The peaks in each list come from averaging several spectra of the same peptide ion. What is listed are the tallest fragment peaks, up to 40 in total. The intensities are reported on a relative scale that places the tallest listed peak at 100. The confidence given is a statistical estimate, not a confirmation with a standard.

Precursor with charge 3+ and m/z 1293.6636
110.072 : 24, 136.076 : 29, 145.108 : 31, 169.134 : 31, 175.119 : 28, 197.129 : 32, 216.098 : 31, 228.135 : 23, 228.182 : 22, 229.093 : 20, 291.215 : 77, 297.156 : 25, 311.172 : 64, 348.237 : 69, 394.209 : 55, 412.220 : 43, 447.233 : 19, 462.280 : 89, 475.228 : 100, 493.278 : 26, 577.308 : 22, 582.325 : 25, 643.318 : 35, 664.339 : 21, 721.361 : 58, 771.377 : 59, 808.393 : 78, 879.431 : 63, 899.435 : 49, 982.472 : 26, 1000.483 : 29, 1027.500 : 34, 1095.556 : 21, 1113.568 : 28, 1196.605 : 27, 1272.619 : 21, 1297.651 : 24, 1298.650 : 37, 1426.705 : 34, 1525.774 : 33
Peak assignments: y1+ 291.215, y2+ 348.237, y3+ 462.280, y4+ 577.308, y5+ 664.339, y6+ 721.361, y7+ 808.393, y8+ 879.431, y11+ 1196.605, y12+ 1297.651, b3+ 475.228, b5+ 643.318, b6+ 771.377, b7+ 899.435, b8+ 1000.483, b9+ 1113.568, b11+ 1298.650, b12+ 1426.705, b13+ 1525.774, b8-H2O+ 982.472, b9-H2O+ 1095.556, a3+ 447.233, internal-VP-CO 169.134, internal-VP 197.129, internal-NT 216.098, internal-QV 228.135, internal-PAQ 297.156, internal-PVN 311.172, internal-PVNT 412.220, internal-PVNTVA 582.325, whole tag 145.108
Best candidate: [iTRAQ4plex]-SNEPAQQTLGQQVPVNTVALNTFTGLFASGSDNGK[iTRAQ4plex]
Estimated confidence: 0.99
Next best: n/a
Mods: an iTRAQ 4-plex tag on the N-terminus and an iTRAQ 4-plex tag on K35
Elemental formula: C162[13C]6H268N46[15N]2O57
Matched intensity: 83%

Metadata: The origin of the sample is Plasmodium falciparum. Spectra were acquired by HCD fragmentation.